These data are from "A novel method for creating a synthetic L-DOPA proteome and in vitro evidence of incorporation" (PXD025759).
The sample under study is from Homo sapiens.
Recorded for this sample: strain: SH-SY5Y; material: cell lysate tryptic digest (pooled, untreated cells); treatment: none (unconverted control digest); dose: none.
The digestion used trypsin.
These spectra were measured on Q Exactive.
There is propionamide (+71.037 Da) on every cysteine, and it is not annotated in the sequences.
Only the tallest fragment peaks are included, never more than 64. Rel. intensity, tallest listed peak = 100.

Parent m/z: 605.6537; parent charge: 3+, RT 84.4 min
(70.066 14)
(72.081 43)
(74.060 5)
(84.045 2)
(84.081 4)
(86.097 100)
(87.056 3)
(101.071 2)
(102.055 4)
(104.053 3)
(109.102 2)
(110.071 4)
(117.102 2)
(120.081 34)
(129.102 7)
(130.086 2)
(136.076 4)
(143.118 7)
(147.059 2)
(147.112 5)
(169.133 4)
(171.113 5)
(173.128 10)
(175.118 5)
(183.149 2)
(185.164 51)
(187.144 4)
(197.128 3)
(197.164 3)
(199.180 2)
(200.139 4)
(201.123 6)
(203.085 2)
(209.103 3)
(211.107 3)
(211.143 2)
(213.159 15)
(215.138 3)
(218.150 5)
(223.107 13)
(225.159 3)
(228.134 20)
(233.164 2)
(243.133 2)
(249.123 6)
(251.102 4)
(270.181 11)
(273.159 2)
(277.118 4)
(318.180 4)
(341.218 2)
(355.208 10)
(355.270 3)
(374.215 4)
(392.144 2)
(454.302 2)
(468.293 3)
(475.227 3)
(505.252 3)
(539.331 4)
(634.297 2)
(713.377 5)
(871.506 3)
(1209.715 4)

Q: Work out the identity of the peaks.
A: imm(V) at 72.081; y1++ at 74.060; imm(E-H2O) at 84.045; imm(K-NH3) at 84.081; imm(L/I) at 86.097; imm(N) at 87.056; imm(E) at 102.055; imm(H) at 110.071; imm(F) at 120.081; y1-H2O at 129.102; y1-NH3 at 130.086; int GL-CO at 143.118; y1 at 147.112; int GL at 171.113; a2 at 185.164; y2-H2O at 200.139; y2-NH3 at 201.123; int HA at 209.103; b2 at 213.159; y2 at 218.150; int NL at 228.134; int FE-CO at 249.123; b3 at 270.181; int FE at 277.118; int GLF at 318.180; y3 at 355.208; int FED at 392.144; y4 at 468.293; y5 at 539.331; y6 at 713.377

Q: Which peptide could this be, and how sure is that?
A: LVGLFEDTNLCAIHAK
Conf.: 0.99
Also possible: none

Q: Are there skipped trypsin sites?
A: Missed sites: 0.

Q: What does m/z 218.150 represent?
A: Ion: y2. m/z: 218.150. Corresponds to the last 2 residues (AK), charge 1+.

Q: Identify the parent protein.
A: Histone H3.3 (H3-3A, P84243), residues 101 to 116 (other genes whose proteins hold it: 3).

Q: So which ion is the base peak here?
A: m/z: 86.097 | Ion: imm(L/I) | Description: the immonium ion of leucine or isoleucine